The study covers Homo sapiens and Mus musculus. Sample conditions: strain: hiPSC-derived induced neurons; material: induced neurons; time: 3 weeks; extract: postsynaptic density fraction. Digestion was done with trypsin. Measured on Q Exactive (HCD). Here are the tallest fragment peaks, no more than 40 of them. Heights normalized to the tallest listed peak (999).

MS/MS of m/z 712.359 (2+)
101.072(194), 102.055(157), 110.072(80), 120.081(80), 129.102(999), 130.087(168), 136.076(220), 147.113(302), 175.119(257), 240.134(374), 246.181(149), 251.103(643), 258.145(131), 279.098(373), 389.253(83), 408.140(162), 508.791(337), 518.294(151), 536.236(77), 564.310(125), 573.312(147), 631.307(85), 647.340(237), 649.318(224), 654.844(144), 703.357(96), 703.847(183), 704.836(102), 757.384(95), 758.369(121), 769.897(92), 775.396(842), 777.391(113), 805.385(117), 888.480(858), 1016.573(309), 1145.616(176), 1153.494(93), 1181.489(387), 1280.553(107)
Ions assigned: 175.119 = y1 +R, 389.253 = y3 +LT, 518.294 = y4 +E, 647.340 = y5 +E, 775.396 = y6 +Q, 888.480 = y7 +I, 1016.573 = y8 +K, 508.791 = y8++, 1145.616 = y9 +E, 573.312 = y9++, 654.844 = y10++ +Y, 279.098 = b2 +DY, 408.140 = b3 +E, 536.236 = b4 +K, 649.318 = b5 +I, 757.384 = y6-H2O, 758.369 = y6-NH3, 564.310 = y9-H2O++, 631.307 = b5-H2O, 251.103 = a2, 703.357 = p-H2O++, 703.847 = p-NH3++, 240.134 = int EK-H2O, 258.145 = int EK, 101.072 = imm. Q, 102.055 = imm. E, 136.076 = imm. Y
Candidate: DYEKIQEELTR
Probability: 0.99
Other candidates: none close
Calculated monoisotopic mass: 1422.6991 Da
Share of listed intensity explained: 71%
Stretches of unproven order: L9-T10